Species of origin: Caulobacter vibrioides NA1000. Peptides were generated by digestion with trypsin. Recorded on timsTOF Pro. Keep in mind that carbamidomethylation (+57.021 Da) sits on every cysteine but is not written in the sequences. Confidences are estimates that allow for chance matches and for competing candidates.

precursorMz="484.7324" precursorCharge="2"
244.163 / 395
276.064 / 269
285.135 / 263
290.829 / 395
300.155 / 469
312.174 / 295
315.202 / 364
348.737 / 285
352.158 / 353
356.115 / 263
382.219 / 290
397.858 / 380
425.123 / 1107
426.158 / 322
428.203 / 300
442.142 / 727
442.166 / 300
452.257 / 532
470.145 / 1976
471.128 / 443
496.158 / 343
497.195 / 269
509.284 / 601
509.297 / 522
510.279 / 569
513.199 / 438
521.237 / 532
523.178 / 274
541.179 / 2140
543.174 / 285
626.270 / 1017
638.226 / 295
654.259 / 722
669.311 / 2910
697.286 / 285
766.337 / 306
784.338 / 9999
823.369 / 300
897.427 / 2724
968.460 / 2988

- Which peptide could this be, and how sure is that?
  AIDCGHAPK (99%)

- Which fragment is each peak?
  y2	244.16
internal-DC	276.06
b3	300.16
y3	315.20
y4	452.26
internal-DCGH	470.15
y5	509.28
a6	626.27
b6	654.26
y6	669.31
y7-H2O	766.34
y7	784.34
y8	897.43
precursor	968.46

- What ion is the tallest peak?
  m/z 784.338 is y7: the last 7 residues (DCGHAPK), charge 1+.

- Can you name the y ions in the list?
  y2, y3, y4, y5, y6, y7 and y8.

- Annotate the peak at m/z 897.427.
  For m/z 897.427, the assignment is y8: the last 8 residues (IDCGHAPK), charge 1+.

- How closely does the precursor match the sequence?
  Error -4.4 ppm vs. calculated m/z 484.7346.